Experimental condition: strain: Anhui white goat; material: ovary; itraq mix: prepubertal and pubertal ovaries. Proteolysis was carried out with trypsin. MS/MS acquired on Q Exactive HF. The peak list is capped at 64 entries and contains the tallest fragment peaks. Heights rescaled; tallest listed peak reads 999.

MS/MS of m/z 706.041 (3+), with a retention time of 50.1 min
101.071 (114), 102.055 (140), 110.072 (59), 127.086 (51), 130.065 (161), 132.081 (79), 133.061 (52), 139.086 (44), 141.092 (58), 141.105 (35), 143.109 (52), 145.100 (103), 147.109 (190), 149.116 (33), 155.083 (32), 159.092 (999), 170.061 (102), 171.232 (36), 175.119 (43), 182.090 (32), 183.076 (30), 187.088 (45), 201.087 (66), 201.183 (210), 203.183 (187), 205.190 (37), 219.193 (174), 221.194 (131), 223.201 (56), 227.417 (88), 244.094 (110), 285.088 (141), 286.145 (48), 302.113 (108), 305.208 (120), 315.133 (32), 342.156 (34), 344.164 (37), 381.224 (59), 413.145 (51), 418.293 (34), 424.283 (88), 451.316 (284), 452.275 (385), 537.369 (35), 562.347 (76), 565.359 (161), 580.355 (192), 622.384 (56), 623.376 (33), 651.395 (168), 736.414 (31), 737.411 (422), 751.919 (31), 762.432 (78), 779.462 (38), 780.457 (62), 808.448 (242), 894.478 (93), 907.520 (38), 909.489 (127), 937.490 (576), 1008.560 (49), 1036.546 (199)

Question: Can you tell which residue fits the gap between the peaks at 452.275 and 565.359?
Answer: It works out to 113.084, which fits leucine or isoleucine (L/I) (residue mass 113.084).

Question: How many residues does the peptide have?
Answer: A total of 13 residues.

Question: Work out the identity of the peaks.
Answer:
- y(1) +K(itraq8), 451.316
- y(2) +E, 580.355
- y(3) +A, 651.395
- y(5) +DQ, 894.478
- b(1) +(itraq8)-F, 452.275
- b(2) +L, 565.359
- b(3) +G, 622.384
- b(4) +D, 737.411
- b(5) +A, 808.448
- b(6) +E, 937.490
- y(2)-H2O, 562.347
- y(4)-NH3, 762.432
- y(4)-H2O++, 381.224
- a(1), 424.283
- a(2), 537.369
- a(5), 780.457
- a(6), 909.489
- internal AE-H2O, 183.076
- internal AE, 201.087
- internal WD, 302.113
- immonium Q, 101.071
- immonium E, 102.055
- immonium W, 159.092

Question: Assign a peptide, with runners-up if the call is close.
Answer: (itraq8)-FLGDAEVWDQAEK(itraq8)
P(correct): 99%
Could also be: none

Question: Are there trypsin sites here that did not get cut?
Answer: Count: 0.

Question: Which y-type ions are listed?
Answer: y1, y2, y3 and y5.